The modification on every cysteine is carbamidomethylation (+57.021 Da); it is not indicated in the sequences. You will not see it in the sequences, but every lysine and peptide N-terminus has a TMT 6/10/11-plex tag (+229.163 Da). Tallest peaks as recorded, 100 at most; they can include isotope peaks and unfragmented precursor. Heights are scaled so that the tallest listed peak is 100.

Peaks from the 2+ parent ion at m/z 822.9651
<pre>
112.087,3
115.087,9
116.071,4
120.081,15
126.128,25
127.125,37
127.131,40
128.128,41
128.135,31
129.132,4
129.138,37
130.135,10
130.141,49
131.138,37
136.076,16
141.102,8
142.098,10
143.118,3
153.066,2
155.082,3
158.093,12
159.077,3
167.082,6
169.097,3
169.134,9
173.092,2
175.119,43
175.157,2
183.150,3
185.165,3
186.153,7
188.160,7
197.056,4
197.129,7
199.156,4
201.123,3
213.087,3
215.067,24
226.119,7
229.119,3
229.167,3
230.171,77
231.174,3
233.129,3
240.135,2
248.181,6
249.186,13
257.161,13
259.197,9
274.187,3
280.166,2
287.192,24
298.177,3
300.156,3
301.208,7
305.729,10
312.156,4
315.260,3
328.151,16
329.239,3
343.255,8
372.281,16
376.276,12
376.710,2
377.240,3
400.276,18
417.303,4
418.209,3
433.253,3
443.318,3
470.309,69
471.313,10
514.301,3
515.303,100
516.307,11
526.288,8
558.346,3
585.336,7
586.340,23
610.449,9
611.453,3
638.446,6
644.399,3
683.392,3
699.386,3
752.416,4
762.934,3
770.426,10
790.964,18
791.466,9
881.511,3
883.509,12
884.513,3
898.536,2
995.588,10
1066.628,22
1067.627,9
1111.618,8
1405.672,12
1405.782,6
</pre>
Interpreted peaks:
m/z 175.119: y1 +R
m/z 274.187: y2 +V
m/z 287.192: b1 +G
m/z 400.276: b2 +L
m/z 515.303: b3 +D
m/z 586.340: b4 +A
m/z 683.392: b5 +P
m/z 770.426: b6 +S
m/z 883.509: b7 +L
m/z 1111.618: b9 +LD
m/z 158.093: y1-NH3
m/z 257.161: y2-NH3
m/z 470.309: y4-CH4SO
m/z 585.336: y5-CH4SO
m/z 898.536: y8-CH4SO
m/z 995.588: y9-CH4SO
m/z 1066.628: y10-CH4SO
m/z 752.416: b6-H2O
m/z 259.197: a1
m/z 372.281: a2
m/z 558.346: a4
m/z 790.964: precursor-CH4SO^2
m/z 280.166: int. PSL-H2O
m/z 298.177: int. PSL
m/z 300.156: int. LDA
m/z 526.288: int. PSLLD
m/z 112.087: R-NH3 immonium
m/z 230.171: intact tag
m/z 126.128: reporter
m/z 127.125: reporter
m/z 127.131: reporter
m/z 128.128: reporter
m/z 128.135: reporter
m/z 129.132: reporter
m/z 129.138: reporter
m/z 130.135: reporter
m/z 130.141: reporter
m/z 131.138: reporter
m/z 231.174: intact tag isotope
m/z 471.313: y4-CH4SO isotope
m/z 516.307: b3 isotope
m/z 791.466: precursor-CH4SO^2 isotope
m/z 884.513: b7 isotope
m/z 1067.627: y10-CH4SO isotope
Proposed peptide: GLDAPSLLDM[+15.9949]IVR
Posterior probability: 0.99
Intensity explained: 73%
Bonds covered: 10 of 12
Measured neutral mass: 1643.916 Da
Order not fixed by the main ion series: L8-D9, M10-I11

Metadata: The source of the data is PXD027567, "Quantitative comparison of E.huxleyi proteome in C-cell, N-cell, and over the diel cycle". The sample material stems from Emiliania huxleyi. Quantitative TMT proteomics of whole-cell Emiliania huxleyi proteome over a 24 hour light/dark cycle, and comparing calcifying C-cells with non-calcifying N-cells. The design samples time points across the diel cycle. The proteins underwent trypsin digestion. Mass spectrometer Q Exactive HF, fragmentation HCD.